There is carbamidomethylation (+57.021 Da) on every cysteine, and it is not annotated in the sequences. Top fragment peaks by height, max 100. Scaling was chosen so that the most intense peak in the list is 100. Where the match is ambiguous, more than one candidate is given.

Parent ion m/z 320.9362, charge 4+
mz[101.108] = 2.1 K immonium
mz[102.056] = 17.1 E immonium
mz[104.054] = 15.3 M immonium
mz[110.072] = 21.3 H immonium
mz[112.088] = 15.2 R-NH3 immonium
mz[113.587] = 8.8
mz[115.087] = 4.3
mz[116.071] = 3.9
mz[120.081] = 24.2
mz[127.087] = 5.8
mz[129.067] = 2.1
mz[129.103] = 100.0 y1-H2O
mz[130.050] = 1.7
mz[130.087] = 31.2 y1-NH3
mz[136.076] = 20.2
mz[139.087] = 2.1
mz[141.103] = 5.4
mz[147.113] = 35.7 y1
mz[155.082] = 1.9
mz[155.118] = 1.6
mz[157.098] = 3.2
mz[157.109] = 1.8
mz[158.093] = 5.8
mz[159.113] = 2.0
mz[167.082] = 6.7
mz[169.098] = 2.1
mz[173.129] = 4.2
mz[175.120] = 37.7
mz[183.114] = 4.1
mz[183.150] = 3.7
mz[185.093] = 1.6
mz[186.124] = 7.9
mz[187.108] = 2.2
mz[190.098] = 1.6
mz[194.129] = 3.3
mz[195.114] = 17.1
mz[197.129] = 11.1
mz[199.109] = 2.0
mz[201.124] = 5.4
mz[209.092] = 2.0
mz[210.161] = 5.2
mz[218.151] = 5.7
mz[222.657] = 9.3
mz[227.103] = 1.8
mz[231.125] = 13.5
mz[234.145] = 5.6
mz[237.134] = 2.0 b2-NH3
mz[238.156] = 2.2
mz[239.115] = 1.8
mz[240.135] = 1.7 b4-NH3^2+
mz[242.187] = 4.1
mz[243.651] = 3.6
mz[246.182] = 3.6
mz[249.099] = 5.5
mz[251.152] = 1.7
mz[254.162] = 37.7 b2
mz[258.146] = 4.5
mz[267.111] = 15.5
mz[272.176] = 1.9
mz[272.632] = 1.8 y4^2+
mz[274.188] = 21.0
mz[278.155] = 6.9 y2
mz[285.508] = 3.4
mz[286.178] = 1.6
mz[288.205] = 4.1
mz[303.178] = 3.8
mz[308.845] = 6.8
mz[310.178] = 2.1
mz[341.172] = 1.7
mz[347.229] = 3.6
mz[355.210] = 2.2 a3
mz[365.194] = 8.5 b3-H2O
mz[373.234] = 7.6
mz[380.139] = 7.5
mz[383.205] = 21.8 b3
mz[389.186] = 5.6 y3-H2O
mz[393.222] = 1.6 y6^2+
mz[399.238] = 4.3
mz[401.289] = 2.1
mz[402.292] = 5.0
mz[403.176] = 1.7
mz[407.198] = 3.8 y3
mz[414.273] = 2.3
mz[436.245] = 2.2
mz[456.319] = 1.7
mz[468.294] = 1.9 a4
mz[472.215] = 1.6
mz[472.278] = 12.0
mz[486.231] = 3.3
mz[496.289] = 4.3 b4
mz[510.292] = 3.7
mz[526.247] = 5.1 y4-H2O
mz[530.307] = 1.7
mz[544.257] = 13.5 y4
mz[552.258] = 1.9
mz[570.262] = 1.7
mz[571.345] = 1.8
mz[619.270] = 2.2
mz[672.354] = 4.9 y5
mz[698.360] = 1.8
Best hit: RPEILKHEMK [almost certain]
PTMs: none; Matched intensity: 47%; From protein: AP-1 complex subunit beta-1 (AP1B1, Q10567); Species: Homo sapiens

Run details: Source organism: Homo sapiens. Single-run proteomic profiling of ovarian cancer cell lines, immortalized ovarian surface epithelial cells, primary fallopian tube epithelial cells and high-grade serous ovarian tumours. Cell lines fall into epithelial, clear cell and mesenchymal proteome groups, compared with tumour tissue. Recorded for this sample: material: cell line; strain: OVCA433. Cleavage enzyme: trypsin. MS/MS fragmentation: HCD.